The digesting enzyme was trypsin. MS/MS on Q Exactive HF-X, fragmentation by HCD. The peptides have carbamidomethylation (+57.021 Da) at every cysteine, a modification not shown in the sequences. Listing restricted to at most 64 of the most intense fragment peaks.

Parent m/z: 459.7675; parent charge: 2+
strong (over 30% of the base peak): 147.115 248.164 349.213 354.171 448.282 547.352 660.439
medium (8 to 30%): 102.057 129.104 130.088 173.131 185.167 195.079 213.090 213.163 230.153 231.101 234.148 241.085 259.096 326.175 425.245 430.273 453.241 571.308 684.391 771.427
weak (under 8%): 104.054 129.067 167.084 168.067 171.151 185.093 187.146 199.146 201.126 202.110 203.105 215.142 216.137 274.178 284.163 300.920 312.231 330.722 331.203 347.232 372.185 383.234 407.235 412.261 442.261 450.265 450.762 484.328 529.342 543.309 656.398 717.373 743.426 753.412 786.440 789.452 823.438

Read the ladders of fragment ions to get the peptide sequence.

Converting the precursor at m/z 459.7675 (2+) to neutral mass gives 917.520 Da.

y-ion series, C-terminus onward, starting at 19.018 (water plus a proton):
y1 147.115: +128.097 = K
y2 248.164: +101.049 = T
y3 349.213: +101.049 = T
y4 448.282: +99.069 = V
y5 547.352: +99.070 = V
y6 660.439: +113.087 = L/I
From the end of the y ladder to the whole peptide (MH+): 258.09 = tentatively E + E

b ladder, read from the N-terminal end, beginning with a proton (1.007):
b2 259.096: +258.089 = tentatively E + E
b3 372.185: +113.089 = L/I

These steps get as far as <gap 258.089>LVVTTK, leaving the gaps open. L is written for L/I.

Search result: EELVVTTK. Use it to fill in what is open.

258.089 Da is EE, whose residues add up to 258.085.
Its calculated mass is 917.507 Da, and the precursor gives 917.520.

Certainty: 99%
Marked peaks:
  448.282 y4
  547.352 y5
  349.213 y3
  660.439 y6
  147.115 y1
  248.164 y2
  354.171 b3-H2O
  129.104 y1-H2O
  231.101 a2
  241.085 b2-H2O
  259.096 b2
  185.167 int LV-CO
  130.088 y1-NH3
  173.131 int VT-CO
  430.273 y4-H2O
  453.241 b4-H2O
  102.057 a1
  213.163 int LV
  230.153 y2-H2O
  201.126 int VT
  274.178 y5^2+
  450.762 parent-H2O^2+
  372.185 b3
  199.146 int VV
  171.151 int VV-CO
  331.203 y3-H2O
  330.722 y6^2+
  312.231 int LVV
  529.342 y5-H2O
  203.105 int TT
  185.093 int TT-H2O
Another precursor seems to contribute: RVWELSK [z=2] - y2 234.148, y3 347.232, b3 442.261, b4 571.308, b5 684.391, b6 771.427